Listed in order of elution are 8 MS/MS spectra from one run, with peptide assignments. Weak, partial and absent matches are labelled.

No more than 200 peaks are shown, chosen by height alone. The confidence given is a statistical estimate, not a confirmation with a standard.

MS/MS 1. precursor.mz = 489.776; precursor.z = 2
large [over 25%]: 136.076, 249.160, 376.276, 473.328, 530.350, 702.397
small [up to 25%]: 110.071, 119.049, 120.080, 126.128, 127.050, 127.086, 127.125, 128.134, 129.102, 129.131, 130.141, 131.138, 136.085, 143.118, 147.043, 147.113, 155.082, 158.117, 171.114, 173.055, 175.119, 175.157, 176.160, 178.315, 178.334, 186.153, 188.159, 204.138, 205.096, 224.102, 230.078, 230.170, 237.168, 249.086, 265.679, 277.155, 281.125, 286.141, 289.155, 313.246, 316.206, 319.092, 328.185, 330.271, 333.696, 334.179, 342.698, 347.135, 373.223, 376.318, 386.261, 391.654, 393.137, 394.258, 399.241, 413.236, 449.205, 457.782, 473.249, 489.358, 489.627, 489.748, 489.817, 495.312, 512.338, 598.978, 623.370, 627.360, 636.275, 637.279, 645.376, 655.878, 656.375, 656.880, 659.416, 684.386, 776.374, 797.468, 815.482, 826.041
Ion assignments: 126.128 is reporter ion, 127.086 is int GP-CO, 127.125 is reporter ion, 128.134 is reporter ion, 129.131 is reporter ion, 130.141 is reporter ion, 131.138 is reporter ion, 136.076 is imm Y, 143.118 is int LG-CO, 155.082 is int GP, 171.114 is int LG, 173.055 is int GD, 230.078 is int GDG, 230.170 is whole tag, 249.160 is a2+, 277.155 is b2+, 286.141 is int LGD, 334.179 is b3+, 342.698 is y5-H2O++, 376.276 is y1+, 399.241 is y6-H2O++, 449.205 is b4+, 473.328 is y2+, 512.338 is y3-H2O+, 530.350 is y3+, 627.360 is y4-H2O+, 645.376 is y4+, 684.386 is y5-H2O+, 702.397 is y5+, 797.468 is y6-H2O+, 815.482 is y6+
What it could be:
- YLGDGPK(+229.16) | 99%
Elemental formula: C42[13C]4H72N9[15N]O13
Calculated mass: 977.5385 Da
Explained intensity: 85%
Order not fixed by the main ion series: none

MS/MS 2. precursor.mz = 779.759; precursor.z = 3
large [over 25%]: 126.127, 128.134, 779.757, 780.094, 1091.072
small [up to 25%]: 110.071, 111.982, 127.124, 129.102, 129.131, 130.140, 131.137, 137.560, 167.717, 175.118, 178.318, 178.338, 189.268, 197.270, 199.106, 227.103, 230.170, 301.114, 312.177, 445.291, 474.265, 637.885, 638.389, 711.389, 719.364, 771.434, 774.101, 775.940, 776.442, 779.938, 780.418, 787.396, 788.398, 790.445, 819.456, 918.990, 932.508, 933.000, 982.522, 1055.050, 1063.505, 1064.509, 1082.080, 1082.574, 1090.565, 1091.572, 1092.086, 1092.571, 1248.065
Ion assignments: 126.127 is reporter ion, 127.124 is reporter ion, 128.134 is reporter ion, 129.131 is reporter ion, 130.140 is reporter ion, 131.137 is reporter ion, 175.118 is y1+, 230.170 is whole tag, 445.291 is b2+, 474.265 is y4+, 637.885 is b8++, 638.389 is b8++ isotope, 719.364 is b5+, 775.940 is b10++, 776.442 is b10++ isotope, 779.757 is p+++, 787.396 is y7+, 788.398 is y7+ isotope, 819.456 is b11++, 932.508 is b13++, 1063.505 is y9+, 1064.509 is y9+ isotope, 1082.080 is b16++, 1082.574 is b16++ isotope
What it could be:
- SK(+229.16)GC(+57.02)GVVK(+229.16)FESPEVAER | 90%
Elemental formula: C96[13C]8H171N25[15N]2O31S
Calculated mass: 2336.2564 Da
Explained intensity: 46%
Order not fixed by the main ion series: S1-K2, G3-G5, V6-K8, F9-E10, P12-E13, V14-E16

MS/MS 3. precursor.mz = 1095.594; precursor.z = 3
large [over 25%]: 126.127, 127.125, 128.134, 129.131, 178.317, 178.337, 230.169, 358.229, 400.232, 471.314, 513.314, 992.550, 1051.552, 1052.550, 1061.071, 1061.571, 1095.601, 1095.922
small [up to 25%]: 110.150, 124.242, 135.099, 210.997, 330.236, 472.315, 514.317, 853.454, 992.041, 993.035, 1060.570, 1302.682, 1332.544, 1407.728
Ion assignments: 126.127 is reporter ion, 127.125 is reporter ion, 128.134 is reporter ion, 129.131 is reporter ion, 230.169 is whole tag, 330.236 is a1+, 358.229 is b1+, 400.232 is y3+, 471.314 is b2+, 472.315 is b2+ isotope, 513.314 is y4+, 514.317 is y4+ isotope, 853.454 is y7+, 992.041 is b15++, 992.550 is b15++ isotope, 1051.552 is y9+, 1052.550 is y9+ isotope, 1060.570 is b16++, 1061.071 is b16++ isotope, 1061.571 is b16++ 2nd isotope
What it could be:
- (+229.16)-QLPTAAPDK(+229.16)TEVTGDHIPTPQDLPQR with an M+1 precursor | 90%
Elemental formula: C138[13C]8H237N37[15N]2O46
Calculated mass: 3282.7614 Da
Explained intensity: 68%
Order not fixed by the main ion series: P3-D15, P18-T19, P20-D22, P24-R26

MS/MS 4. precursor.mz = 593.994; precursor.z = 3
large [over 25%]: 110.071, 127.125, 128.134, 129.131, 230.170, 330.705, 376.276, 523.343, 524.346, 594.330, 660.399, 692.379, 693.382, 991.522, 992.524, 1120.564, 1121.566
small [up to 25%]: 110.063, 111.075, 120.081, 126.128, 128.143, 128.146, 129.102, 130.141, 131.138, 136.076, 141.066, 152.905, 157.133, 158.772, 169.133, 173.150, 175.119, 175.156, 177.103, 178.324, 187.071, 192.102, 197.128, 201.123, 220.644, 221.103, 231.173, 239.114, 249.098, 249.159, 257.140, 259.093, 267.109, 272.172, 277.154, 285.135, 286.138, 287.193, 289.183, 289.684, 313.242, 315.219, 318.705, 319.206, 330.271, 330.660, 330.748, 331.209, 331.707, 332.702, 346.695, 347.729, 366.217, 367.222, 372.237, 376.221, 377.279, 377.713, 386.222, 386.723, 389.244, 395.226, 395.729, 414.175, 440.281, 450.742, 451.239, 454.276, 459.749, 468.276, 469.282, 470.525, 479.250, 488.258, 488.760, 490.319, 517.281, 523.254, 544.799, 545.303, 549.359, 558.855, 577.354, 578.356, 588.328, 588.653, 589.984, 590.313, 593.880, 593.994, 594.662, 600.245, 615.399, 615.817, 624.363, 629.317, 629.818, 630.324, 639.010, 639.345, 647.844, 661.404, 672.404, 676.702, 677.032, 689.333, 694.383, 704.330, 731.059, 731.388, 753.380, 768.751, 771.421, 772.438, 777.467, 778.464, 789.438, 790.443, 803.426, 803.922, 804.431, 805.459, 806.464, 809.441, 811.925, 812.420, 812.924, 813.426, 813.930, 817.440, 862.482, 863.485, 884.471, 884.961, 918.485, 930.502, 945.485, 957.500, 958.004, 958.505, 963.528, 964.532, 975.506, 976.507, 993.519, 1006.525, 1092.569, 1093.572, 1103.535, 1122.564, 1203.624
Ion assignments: 110.071 is imm H, 111.075 is imm H isotope, 120.081 is imm F, 126.128 is reporter ion, 127.125 is reporter ion, 128.134 is reporter ion, 129.131 is reporter ion, 130.141 is reporter ion, 131.138 is reporter ion, 187.071 is int GE, 230.170 is whole tag, 231.173 is whole tag isotope, 239.114 is int EH-CO, 249.098 is int EH-H2O, 257.140 is int HF-CO, 259.093 is int EE, 267.109 is int EH, 285.135 is int HF, 286.138 is int DLG, 289.183 is b2++, 330.705 is y3++, 331.209 is y3++ isotope, 331.707 is y3++ 2nd isotope, 346.695 is b3++, 376.276 is y1+, 377.279 is y1+ isotope, 386.222 is y4-H2O++, 386.723 is y4-H2O++ isotope, 395.226 is y4++, 395.729 is y4++ isotope, 414.175 is int EHF, 450.742 is y5-H2O++, 459.749 is y5++, 479.250 is y6-H2O++, 488.258 is y6++, 488.760 is y6++ isotope, 523.343 is y2+, 524.346 is y2+ isotope, 544.799 is y7++, 545.303 is y7++ isotope, 549.359 is a2+, 577.354 is b2+, 578.356 is b2+ isotope, 588.328 is p-NH3+++, 593.994 is p+++, 629.317 is b8++, 660.399 is y3+, 661.404 is y3+ isotope, 692.379 is b3+, 693.382 is b3+ isotope, 694.383 is b3+ 2nd isotope, 771.421 is y4-H2O+, 777.467 is a4+, 778.464 is a4+ isotope, 789.438 is y4+, 790.443 is y4+ isotope, 805.459 is b4+, 806.464 is b4+ isotope, 862.482 is b5+, 863.485 is b5+ isotope, 918.485 is y5+, 957.500 is y6-H2O+, 958.505 is y6-H2O+ isotope, 963.528 is a6+, 964.532 is a6+ isotope, 975.506 is y6+, 976.507 is y6+ isotope, 991.522 is b6+, 992.524 is b6+ isotope, 1092.569 is a7+, 1093.572 is a7+ isotope, 1103.535 is b7-NH3+, 1120.564 is b7+, 1121.566 is b7+ isotope, 1122.564 is b7+ 2nd isotope, 1203.624 is y8+
What it could be:
- (+229.16)-FK(+72.02)DLGEEHFK(+229.16) | 75%

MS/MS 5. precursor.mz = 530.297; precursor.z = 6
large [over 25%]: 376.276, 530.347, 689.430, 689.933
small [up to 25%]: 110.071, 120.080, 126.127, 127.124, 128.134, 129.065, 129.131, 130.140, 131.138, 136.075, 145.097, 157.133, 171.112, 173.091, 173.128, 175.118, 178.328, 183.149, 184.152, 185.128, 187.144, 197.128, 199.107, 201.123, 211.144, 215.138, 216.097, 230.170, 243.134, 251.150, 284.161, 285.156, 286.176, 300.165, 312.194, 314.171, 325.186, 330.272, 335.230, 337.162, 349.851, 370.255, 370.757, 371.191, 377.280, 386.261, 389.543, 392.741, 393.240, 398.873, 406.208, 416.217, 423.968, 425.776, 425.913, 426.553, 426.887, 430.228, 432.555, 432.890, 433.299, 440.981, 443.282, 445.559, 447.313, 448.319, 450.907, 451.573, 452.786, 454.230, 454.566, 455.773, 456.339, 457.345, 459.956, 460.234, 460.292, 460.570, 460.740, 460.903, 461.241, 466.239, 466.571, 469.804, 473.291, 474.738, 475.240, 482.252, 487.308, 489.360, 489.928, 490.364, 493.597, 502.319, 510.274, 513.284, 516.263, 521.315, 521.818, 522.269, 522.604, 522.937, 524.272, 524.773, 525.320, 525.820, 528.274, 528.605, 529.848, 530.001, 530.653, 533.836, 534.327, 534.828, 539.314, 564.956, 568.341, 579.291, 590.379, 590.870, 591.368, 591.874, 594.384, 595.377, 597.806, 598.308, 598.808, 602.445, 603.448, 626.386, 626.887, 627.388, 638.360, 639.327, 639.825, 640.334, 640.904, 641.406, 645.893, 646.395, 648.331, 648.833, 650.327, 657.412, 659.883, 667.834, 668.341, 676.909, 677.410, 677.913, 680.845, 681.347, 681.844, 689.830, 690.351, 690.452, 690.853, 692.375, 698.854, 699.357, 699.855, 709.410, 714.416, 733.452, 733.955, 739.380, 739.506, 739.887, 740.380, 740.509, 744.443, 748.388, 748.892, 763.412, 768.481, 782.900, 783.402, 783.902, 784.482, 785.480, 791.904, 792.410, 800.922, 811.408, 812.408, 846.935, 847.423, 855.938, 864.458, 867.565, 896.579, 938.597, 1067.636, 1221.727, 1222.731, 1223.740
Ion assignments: 110.071 is imm H, 120.080 is imm F, 126.127 is reporter ion, 127.124 is reporter ion, 128.134 is reporter ion, 129.131 is reporter ion, 130.140 is reporter ion, 131.138 is reporter ion, 145.097 is int TA-CO, 157.133 is int AI-CO, 173.091 is int TA, 173.128 is int TV-CO, 185.128 is int AI, 187.144 is int IT-CO, 197.128 is int IT-H2O, 201.123 is int TV, 215.138 is int IT, 216.097 is int SQ, 230.170 is whole tag, 243.134 is int IE, 251.150 is int HL, 286.176 is int ITA, 314.171 is int AIE, 337.162 is int AQH, 349.851 is b8+++, 370.255 is y4++, 370.757 is y4++ isotope, 376.276 is y1+, 377.280 is y1+ isotope, 398.873 is b9+++, 406.208 is b6++, 416.217 is int TVSQ, 425.776 is y5-NH3++, 430.228 is int SQIT, 432.555 is b10+++, 432.890 is b10+++ isotope, 443.282 is b3+, 466.239 is b11+++, 466.571 is b11+++ isotope, 469.804 is y6++, 474.738 is b7++, 475.240 is b7++ isotope, 489.360 is y2+, 490.364 is y2+ isotope, 524.272 is b8++, 524.773 is b8++ isotope, 525.320 is y7-H2O++, 525.820 is y7-H2O++ isotope, 528.274 is b13+++, 528.605 is b13+++ isotope, 534.327 is y7++, 534.828 is y7++ isotope, 590.870 is y8++, 591.368 is y8++ isotope, 591.874 is y8++ 2nd isotope, 597.806 is b9++, 598.308 is b9++ isotope, 598.808 is b9++ 2nd isotope, 602.445 is y3+, 603.448 is y3+ isotope, 626.386 is y9++, 626.887 is y9++ isotope, 627.388 is y9++ 2nd isotope, 639.327 is b10-H2O++, 639.825 is b10-H2O++ isotope, 648.331 is b10++, 648.833 is b10++ isotope, 676.909 is y10++, 677.410 is y10++ isotope, 677.913 is y10++ 2nd isotope, 698.854 is b11++, 699.357 is b11++ isotope, 699.855 is b11++ 2nd isotope, 733.452 is y11++, 733.955 is y11++ isotope, 739.380 is b12-H2O++, 739.506 is y4+, 739.887 is b12-H2O++ isotope, 740.509 is y4+ isotope, 748.388 is b12++, 748.892 is b12++ isotope, 782.900 is b13-H2O++, 783.402 is b13-H2O++ isotope, 783.902 is b13-H2O++ 2nd isotope, 791.904 is b13++, 792.410 is b13++ isotope, 811.408 is b6+, 812.408 is b6+ isotope, 846.935 is b14-H2O++, 847.423 is b14-NH3++, 855.938 is b14++, 867.565 is y5+, 938.597 is y6+, 1067.636 is y7+
What it could be:
- (+229.16)-AAAHC(+57.02)AHVFTTVSQITAIEAQHLLK(+229.16) with an M+1 precursor | 99%
Elemental formula: C136[13C]8H233N37[15N]2O39S
Calculated mass: 3174.7378 Da
Explained intensity: 50%
Order not fixed by the main ion series: A1-A3, H4-A6

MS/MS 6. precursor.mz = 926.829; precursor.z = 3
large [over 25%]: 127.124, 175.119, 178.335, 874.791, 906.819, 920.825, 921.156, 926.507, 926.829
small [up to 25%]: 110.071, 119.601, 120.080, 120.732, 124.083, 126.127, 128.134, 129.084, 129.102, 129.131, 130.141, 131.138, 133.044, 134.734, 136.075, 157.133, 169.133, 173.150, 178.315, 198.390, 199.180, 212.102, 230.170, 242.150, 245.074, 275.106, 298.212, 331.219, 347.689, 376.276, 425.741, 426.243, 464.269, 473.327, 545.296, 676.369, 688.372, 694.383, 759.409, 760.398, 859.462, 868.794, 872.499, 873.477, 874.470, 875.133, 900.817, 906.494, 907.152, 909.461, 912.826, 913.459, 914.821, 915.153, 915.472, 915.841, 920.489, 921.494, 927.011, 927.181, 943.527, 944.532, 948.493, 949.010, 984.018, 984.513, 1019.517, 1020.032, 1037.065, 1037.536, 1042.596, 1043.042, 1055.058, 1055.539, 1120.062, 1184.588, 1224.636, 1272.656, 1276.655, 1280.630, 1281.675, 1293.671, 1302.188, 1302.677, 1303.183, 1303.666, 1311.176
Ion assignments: 110.071 is imm H, 126.127 is reporter ion, 127.124 is reporter ion, 128.134 is reporter ion, 129.131 is reporter ion, 130.141 is reporter ion, 131.138 is reporter ion, 175.119 is y1+, 230.170 is whole tag, 331.219 is b1+, 347.689 is y5++, 425.741 is y6++, 426.243 is y6++ isotope, 676.369 is y5-H2O+, 688.372 is b4+, 694.383 is y5+, 759.409 is b5+, 872.499 is b6+, 909.461 is y16-NH3++, 920.489 is p-H2O+++, 920.825 is p-NH3+++, 921.156 is p-NH3+++ isotope, 921.494 is p-NH3+++ 2nd isotope, 943.527 is b7+, 944.532 is b7+ isotope, 1019.517 is y8-NH3+, 1042.596 is b8+, 1293.671 is b22-NH3++, 1302.188 is b22++
What it could be:
- (+229.16)-TIEDAIAVLSVAEEAADRHPERR with an M+1 precursor | 90%
Elemental formula: C115[13C]4H198N35[15N]O40
Calculated mass: 2776.4671 Da
Explained intensity: 43%
Order not fixed by the main ion series: I2-D4, L9-D17, H19-R22

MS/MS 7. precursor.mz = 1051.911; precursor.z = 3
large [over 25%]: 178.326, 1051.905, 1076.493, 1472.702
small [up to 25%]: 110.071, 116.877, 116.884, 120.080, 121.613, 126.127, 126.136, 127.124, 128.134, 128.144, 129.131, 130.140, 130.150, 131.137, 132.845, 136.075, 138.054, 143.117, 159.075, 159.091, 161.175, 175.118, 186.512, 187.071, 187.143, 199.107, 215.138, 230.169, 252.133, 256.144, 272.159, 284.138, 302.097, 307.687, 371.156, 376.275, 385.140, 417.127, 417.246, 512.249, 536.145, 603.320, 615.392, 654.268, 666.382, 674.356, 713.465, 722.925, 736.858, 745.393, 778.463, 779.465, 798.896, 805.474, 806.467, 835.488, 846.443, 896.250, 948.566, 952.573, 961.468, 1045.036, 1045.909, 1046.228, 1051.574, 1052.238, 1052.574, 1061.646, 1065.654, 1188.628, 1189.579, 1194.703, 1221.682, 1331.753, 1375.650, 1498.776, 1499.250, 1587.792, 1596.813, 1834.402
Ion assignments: 110.071 is imm H, 126.127 is reporter ion, 126.136 is reporter ion, 127.124 is reporter ion, 128.134 is reporter ion, 129.131 is reporter ion, 130.140 is reporter ion, 131.137 is reporter ion, 136.075 is imm Y, 175.118 is y1+, 230.169 is whole tag, 536.145 is int C(+57.02)MED, 666.382 is y9++, 722.925 is y10++, 778.463 is b5+, 779.465 is y11++, 798.896 is b12++, 835.488 is b6+, 846.443 is b13-H2O++, 948.566 is b7+, 952.573 is y6+, 1045.036 is b16++, 1045.909 is p-H2O+++, 1046.228 is p-NH3+++, 1051.905 is p+++, 1052.238 is p+++ isotope, 1052.574 is p+++ 2nd isotope, 1061.646 is b8+, 1065.654 is y7+, 1188.628 is y18++, 1194.703 is y8+, 1221.682 is b9+, 1331.753 is y9+
What it could be:
- SLGK(+229.16)YGIIC(+57.02)MEDLIHEIYTVGK(+229.16)R | 99%
Elemental formula: C136[13C]8H235N33[15N]2O39S2
Calculated mass: 3152.7132 Da
Explained intensity: 55%
Order not fixed by the main ion series: S1-Y5, M10-D12, Y18-K22

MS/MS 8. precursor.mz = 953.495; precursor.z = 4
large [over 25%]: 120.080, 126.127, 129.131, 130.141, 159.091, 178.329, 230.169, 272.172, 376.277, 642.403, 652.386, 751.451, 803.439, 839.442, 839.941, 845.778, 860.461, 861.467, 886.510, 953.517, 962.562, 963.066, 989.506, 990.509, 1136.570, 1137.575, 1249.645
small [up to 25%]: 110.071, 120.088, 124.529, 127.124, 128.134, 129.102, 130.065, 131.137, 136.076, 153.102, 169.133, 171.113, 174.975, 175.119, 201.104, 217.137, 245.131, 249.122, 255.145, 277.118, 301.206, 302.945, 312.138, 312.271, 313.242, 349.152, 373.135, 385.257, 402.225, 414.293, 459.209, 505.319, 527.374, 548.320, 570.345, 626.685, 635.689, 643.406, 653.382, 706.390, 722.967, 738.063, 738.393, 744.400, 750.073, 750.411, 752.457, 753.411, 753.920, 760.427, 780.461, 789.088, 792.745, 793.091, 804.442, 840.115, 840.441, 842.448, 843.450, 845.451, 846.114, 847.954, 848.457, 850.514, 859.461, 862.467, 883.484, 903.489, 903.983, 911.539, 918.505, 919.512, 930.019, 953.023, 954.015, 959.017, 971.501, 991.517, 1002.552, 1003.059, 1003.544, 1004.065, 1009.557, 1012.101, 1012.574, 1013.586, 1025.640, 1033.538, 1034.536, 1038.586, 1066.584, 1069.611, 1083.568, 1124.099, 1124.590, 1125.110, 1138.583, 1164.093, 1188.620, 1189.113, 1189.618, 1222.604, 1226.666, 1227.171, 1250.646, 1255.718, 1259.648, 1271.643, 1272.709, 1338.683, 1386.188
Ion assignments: 120.080 is imm F, 126.127 is reporter ion, 127.124 is reporter ion, 128.134 is reporter ion, 129.131 is reporter ion, 130.141 is reporter ion, 131.137 is reporter ion, 136.076 is imm Y, 159.091 is imm W, 175.119 is y1+, 230.169 is whole tag, 255.145 is y2-NH3+, 272.172 is y2+, 373.135 is int AGDE, 385.257 is y3+, 402.225 is y7++, 548.320 is y4+, 635.689 is b13+++, 706.390 is y6+, 792.745 is b18+++, 803.439 is y7+, 804.442 is y7+ isotope, 842.448 is y8-H2O+, 843.450 is y8-H2O+ isotope, 845.778 is y21+++, 846.114 is y21+++ isotope, 860.461 is y8+, 861.467 is y8+ isotope, 862.467 is y8+ 2nd isotope, 903.489 is b12++, 903.983 is b12++ isotope, 971.501 is y9-H2O+, 989.506 is y9+, 990.509 is y9+ isotope, 991.517 is y9+ 2nd isotope, 1002.552 is b14++, 1003.059 is b14++ isotope, 1066.584 is b16++, 1124.099 is b17++, 1136.570 is y10+, 1137.575 is y10+ isotope, 1138.583 is y10+ 2nd isotope, 1188.620 is b18++, 1189.113 is b18++ isotope, 1189.618 is b18++ 2nd isotope, 1249.645 is y11+, 1250.646 is y11+ isotope, 1259.648 is b9-NH3+
What it could be:
- ALLDFEDK(+229.16)DGDK(+229.16)VVAGDEWLFEGPGTYIPR | 99%
Elemental formula: C169[13C]8H266N38[15N]2O53
Calculated mass: 3809.9558 Da
Explained intensity: 46%
Order not fixed by the main ion series: A1-D9, G10-K12, A15-G16, G25-T26

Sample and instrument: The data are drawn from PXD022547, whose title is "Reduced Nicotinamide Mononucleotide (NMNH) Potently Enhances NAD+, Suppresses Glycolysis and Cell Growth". Sample organism: Homo sapiens. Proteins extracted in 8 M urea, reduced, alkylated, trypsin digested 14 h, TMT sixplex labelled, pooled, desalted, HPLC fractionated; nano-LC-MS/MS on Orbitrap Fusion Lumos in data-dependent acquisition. Sample details: material: cultured cells. Proteolysis: trypsin. Precursors were fragmented using HCD; instrument: Orbitrap Fusion Lumos.